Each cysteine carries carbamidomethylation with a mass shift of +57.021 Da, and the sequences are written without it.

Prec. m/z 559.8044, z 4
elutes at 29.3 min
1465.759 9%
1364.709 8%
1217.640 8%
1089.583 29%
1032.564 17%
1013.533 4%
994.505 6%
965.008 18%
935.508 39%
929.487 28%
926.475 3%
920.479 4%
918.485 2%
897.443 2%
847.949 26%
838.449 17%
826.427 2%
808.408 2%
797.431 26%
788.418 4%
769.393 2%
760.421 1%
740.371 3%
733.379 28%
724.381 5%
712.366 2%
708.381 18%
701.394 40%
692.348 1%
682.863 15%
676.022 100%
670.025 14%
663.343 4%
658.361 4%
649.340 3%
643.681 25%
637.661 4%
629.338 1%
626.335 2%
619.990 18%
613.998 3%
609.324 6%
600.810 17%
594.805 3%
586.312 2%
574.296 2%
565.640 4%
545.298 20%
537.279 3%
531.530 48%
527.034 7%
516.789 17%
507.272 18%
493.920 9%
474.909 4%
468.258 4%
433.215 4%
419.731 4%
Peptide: IPPAYTKTFQGPPHGIQVER (0.99)
Molecular formula: C103H158N28O28; Explained intensity: 88%; Bonds covered: 14 of 19; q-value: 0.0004; Precursor neutral mass: 2235.188 Da; Order not fixed by the main ion series: G15-R20
Matched peaks: {"y(18)³⁺": 676.022, "y(19)⁴⁺": 531.530, "y(6)": 701.394, "y(8)": 935.508, "y(10)": 1089.583, "y(13)²⁺": 733.379, "y(16)²⁺": 929.487, "y(15)²⁺": 847.949, "y(14)²⁺": 797.431, "y(17)³⁺": 643.681, "y(10)²⁺": 545.298, "y(16)³⁺": 619.990, "y(17)²⁺": 965.008, "y(18)⁴⁺": 507.272, "y(19)³⁺": 708.381, "y(11)-NH3²⁺": 600.810, "y(9)²⁺": 516.789, "y(9)": 1032.564, "y(7)": 838.449, "y(12)²⁺": 682.863, "y(13)": 1465.759, "y(11)": 1217.640, "y(12)": 1364.709, "y(11)²⁺": 609.324, "y(13)-H2O²⁺": 724.381, "y(15)³⁺": 565.640, "y(7)²⁺": 419.731, "y(8)²⁺": 468.258, "int PPAYTK": 658.361, "y(14)-H2O²⁺": 788.418, "y(16)-H2O²⁺": 920.479, "y(18)²⁺": 1013.533, "y(8)-NH3": 918.485}

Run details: The biological material was derived from Arabidopsis thaliana. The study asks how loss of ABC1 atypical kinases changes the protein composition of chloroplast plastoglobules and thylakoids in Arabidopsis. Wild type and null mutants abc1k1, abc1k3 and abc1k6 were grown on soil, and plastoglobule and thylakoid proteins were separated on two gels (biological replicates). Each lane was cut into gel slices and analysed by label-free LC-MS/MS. Sample conditions: strain: Col-0; time: 2.5 weeks growth; medium: soil, 16 hour photoperiod. Protein digestion was performed with trypsin. Instrument for these spectra: Q Exactive.